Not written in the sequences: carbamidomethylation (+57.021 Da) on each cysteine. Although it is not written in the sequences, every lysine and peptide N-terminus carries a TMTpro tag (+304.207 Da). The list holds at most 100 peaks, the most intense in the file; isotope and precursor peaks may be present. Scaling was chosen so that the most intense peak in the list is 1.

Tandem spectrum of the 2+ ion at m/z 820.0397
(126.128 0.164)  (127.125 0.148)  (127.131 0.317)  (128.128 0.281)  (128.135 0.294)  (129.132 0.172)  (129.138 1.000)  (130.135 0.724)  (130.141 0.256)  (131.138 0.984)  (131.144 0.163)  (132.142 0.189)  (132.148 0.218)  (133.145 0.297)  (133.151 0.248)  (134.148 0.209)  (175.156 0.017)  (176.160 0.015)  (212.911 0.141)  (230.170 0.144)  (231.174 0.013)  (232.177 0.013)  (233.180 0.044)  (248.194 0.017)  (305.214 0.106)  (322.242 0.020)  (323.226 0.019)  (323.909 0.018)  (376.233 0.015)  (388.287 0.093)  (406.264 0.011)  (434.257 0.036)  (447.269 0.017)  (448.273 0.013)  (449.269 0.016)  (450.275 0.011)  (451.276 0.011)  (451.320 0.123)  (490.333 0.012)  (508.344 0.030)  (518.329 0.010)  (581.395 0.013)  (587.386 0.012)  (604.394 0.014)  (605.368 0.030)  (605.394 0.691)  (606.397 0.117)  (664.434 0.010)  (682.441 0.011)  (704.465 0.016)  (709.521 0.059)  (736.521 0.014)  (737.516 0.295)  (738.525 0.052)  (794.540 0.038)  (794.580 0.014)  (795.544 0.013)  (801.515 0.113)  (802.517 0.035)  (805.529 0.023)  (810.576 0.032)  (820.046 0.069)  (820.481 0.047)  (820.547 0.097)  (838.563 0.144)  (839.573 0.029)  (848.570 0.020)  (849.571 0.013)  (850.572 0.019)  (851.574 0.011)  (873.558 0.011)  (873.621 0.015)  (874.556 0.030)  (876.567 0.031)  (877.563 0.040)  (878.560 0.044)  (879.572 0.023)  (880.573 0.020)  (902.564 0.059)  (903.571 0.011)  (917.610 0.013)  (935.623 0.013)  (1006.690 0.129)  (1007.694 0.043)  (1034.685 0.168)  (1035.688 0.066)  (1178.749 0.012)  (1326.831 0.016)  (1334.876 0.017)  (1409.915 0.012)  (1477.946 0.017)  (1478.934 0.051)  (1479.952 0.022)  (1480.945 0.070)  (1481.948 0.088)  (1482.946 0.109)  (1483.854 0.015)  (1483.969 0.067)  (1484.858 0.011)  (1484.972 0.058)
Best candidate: KTPVPGK
How sure: 99%
Modifications: only the fixed ones; Elemental formula: C57[13C]21H134N12[15N]6O18; Theoretical neutral mass: 1638.0650 Da; Precursor error: -0.1 ppm; Explained intensity: 82%; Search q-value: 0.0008; Organism: Rattus norvegicus
Fragment assignments:
| m/z | ion |
|---|---|
| 126.13 | reporter ion |
| 127.13 | reporter ion |
| 127.13 | reporter ion |
| 128.13 | reporter ion |
| 128.14 | reporter ion |
| 129.13 | reporter ion |
| 129.14 | reporter ion |
| 130.14 | reporter ion |
| 130.14 | reporter ion |
| 131.14 | reporter ion |
| 131.14 | reporter ion |
| 132.14 | reporter ion |
| 132.15 | reporter ion |
| 133.15 | reporter ion |
| 133.15 | reporter ion |
| 134.15 | reporter ion |
| 305.21 | whole tag |
| 451.32 | y1 |
| 490.33 | y2-H2O |
| 508.34 | y2 |
| 587.39 | y3-H2O |
| 605.39 | y3 |
| 606.40 | y3 isotope |
| 704.47 | y4 |
| 709.52 | a1 |
| 737.52 | b1 |
| 738.53 | b1 isotope |
| 801.52 | y5 |
| 802.52 | y5 isotope |
| 810.58 | a2 |
| 820.05 | precursor++ |
| 820.55 | precursor++ isotope |
| 838.56 | b2 |
| 839.57 | b2 isotope |
| 902.56 | y6 |
| 903.57 | y6 isotope |
| 917.61 | b3-H2O |
| 935.62 | b3 |
| 1006.69 | a4 |
| 1007.69 | a4 isotope |
| 1034.69 | b4 |
| 1035.69 | b4 isotope |

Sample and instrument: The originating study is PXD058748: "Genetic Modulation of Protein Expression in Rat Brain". Organism of origin: Rattus norvegicus. The sample: material: whole brain. Protein cleavage by trypsin. Acquisition: HCD on Orbitrap Fusion.